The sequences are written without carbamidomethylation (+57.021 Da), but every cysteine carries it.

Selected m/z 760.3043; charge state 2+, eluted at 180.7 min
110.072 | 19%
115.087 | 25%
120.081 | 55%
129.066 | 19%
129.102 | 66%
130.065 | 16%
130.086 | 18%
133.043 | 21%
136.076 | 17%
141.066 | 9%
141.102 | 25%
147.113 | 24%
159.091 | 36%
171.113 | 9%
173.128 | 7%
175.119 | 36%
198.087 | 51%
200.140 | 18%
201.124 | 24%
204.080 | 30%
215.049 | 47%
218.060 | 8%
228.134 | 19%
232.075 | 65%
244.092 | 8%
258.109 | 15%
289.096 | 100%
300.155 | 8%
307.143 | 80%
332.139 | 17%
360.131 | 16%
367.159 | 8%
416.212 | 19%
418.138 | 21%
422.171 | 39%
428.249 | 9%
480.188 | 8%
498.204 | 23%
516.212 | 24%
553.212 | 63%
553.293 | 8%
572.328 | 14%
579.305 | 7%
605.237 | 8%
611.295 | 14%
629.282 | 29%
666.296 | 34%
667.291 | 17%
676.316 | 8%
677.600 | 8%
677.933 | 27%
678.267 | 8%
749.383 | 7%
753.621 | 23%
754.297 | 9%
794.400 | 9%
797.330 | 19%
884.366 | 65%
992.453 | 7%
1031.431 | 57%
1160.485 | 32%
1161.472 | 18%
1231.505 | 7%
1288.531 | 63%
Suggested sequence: ACGAEFSMIMDCK
ID confidence: near certain
Mods: only the fixed ones
Molecular formula: C61H98N16O21S4
Calculated monoisotopic mass: 1518.5975 Da
Share of listed intensity explained: 59%
Bonds covered: 11 of 12
Protein: Protein RCC2 (RCC2, Q9P258)
Residues: 260-272
Protein's organism: Homo sapiens
Labelled peaks: 289.096 b3, 307.143 y2, 129.102 y1-18, 884.366 y7, 232.075 b2, 1288.531 y11, 553.212 y4, 1031.431 y8, 120.081 immonium F, 422.171 y3, 666.296 y5, 1160.485 y9, 204.080 a2, 147.113 y1, 516.212 y8^2, 418.138 internal CGAE, 133.043 immonium C(cam), 797.330 y6, 129.066 internal GA, 130.086 y1-17, 332.139 a4, 360.131 b4, 258.109 internal GAE, 218.060 internal CG, 1231.505 y10

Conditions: The sample was prepared from Homo sapiens. Experimental condition: material: peripheral blood mononuclear cell nuclear extract; treatment: none (nuclear proteome); extract: nuclear extract, FASP digest; method: label-free, SAX fractionation; fraction: SAX pH 8. Note that fragmentation was by HCD.